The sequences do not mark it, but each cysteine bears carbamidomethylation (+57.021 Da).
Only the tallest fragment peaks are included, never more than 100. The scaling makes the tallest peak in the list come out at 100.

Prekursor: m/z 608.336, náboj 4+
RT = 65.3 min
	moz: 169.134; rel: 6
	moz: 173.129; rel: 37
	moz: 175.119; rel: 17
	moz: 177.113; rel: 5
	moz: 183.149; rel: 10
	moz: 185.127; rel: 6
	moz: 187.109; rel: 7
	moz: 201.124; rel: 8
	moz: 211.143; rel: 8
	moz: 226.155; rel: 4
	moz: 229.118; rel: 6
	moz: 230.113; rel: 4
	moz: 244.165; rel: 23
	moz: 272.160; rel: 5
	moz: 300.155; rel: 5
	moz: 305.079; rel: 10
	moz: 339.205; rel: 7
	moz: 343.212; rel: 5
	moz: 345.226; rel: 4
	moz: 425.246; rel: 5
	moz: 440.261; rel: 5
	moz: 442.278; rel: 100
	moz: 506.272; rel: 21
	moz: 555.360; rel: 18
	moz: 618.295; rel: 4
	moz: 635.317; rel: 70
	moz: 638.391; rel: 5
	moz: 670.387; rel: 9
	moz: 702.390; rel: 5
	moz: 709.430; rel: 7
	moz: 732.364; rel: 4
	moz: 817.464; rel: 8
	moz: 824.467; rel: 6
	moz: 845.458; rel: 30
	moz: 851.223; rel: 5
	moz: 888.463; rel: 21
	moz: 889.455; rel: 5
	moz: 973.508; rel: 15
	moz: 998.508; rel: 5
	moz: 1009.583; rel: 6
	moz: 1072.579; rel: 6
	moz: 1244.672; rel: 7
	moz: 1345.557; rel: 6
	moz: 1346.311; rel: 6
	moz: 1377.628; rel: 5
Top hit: RSVYEPLQTGLIAIDAM(+15.99)IPIGR picked at isotope +1 (secure)
PTMs: oxidation on M17; Monoisotopic mass: 2428.3148 Da; Bonds covered: 14 of 21; Observed mass: 2429.315 Da (M+1 peak); Residues the ladder does not order: R1-V3, T9-L11, A13-I14, D15-A16, I20-G21
Peak identities: 175.119 [y1], 183.149 [internal-PL-28], 185.127 [internal-IA], 187.109 [internal-SV], 201.124 [internal-ID-28], 211.143 [internal-PL], 229.118 [internal-ID], 230.113 [internal-QT], 272.160 [internal-TGL], 300.155 [internal-AID], 339.205 [internal-PLQ], 343.212 [b3], 345.226 [y3], 425.246 [y4-17], 442.278 [y4], 506.272 [b4], 555.360 [y5], 618.295 [b5-17], 635.317 [b5], 702.390 [y6], 732.364 [b6], 824.467 [y8-64], 845.458 [b7], 888.463 [y8], 973.508 [b8], 1072.579 [y10], 1244.672 [b11]

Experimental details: The digest was prepared with trypsin. Acquisition: HCD on Q Exactive HF.